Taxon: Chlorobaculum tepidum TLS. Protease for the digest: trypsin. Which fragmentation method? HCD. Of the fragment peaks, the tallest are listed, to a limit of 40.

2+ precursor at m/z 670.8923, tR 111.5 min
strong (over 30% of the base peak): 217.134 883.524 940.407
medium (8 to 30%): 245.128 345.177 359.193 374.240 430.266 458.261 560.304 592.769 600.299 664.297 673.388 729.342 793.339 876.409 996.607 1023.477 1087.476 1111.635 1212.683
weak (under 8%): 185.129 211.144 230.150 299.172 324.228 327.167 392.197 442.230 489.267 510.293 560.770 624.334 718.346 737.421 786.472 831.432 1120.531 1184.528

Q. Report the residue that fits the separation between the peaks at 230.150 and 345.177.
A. Here the gap is 115.027, a match for aspartate (D) with its residue mass of 115.027.

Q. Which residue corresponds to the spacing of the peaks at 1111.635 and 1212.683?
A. Taking the difference yields 101.048, in agreement with threonine (T), residue mass 101.048.

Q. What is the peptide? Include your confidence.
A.
1. KTDIPLIADGGIK 99%

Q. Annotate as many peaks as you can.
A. IA internal 185.129, IP internal 211.144, b2 230.150, IPL internal 324.228, b3-H2O 327.167, b3 345.177, y4 374.240, a4 430.266, b4 458.261, y5 489.267, PLIAD internal 510.293, y6 560.304, y7 673.388, y8 786.472, y9 883.524, y10 996.607, y11 1111.635, y12 1212.683
Probably mixed in: GVPFFEGTM[Oxidation]PDK/2 at m/z 670.81, with y3 359.193, y6 664.297, y7 793.339, y8 940.407, y9 1087.476, y10 1184.528